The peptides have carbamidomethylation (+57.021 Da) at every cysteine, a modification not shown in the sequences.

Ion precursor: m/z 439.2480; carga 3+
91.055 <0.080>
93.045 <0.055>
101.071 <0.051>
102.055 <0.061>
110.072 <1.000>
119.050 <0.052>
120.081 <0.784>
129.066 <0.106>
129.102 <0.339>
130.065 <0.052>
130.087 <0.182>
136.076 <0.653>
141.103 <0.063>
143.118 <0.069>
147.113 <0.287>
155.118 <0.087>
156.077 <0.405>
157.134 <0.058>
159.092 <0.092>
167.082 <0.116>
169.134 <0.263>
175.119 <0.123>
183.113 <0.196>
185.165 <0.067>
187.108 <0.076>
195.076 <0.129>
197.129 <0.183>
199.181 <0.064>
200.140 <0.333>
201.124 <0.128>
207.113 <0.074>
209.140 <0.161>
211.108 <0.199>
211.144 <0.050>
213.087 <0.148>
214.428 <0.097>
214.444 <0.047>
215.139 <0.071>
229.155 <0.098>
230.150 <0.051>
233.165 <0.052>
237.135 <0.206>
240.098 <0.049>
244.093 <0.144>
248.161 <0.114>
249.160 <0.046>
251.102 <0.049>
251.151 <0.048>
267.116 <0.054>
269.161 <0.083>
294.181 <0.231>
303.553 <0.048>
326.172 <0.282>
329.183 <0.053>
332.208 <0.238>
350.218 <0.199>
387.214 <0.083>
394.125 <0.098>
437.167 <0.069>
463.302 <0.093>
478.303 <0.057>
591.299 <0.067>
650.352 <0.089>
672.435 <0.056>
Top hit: HVLIVYDDLTK - high, 99%
Molecular formula: C61H98N14O18
Calculated mass: 1314.7184 Da
Mass error: +2.9 ppm
Matched intensity: 38%
Backbone bonds with an ion: 6 of 10
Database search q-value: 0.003
Taxon: Staphylococcus aureus
Order not fixed by the main ion series: H1-V2, V5-Y6, D7-L9
Identified fragments:
110.07 → imm H
129.10 → y1-H2O
130.09 → y1-NH3
136.08 → imm Y
147.11 → y1
209.14 → a2
230.15 → y2-H2O
237.14 → b2
248.16 → y2
332.21 → b3-H2O
350.22 → b3
394.13 → YDD internal
463.30 → b4
591.30 → y5

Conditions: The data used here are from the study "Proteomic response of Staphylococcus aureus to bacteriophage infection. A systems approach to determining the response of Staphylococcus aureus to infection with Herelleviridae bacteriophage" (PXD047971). The biological material was derived from Staphylococcus aureus. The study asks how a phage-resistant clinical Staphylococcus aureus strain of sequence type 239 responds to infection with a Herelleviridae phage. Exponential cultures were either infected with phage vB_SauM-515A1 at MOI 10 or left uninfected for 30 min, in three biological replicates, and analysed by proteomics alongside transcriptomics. Sample details: strain: SA191REV (sequence type 239); material: cells; medium: LB. The protease here was trypsin. Note that the instrument was Q Exactive HF.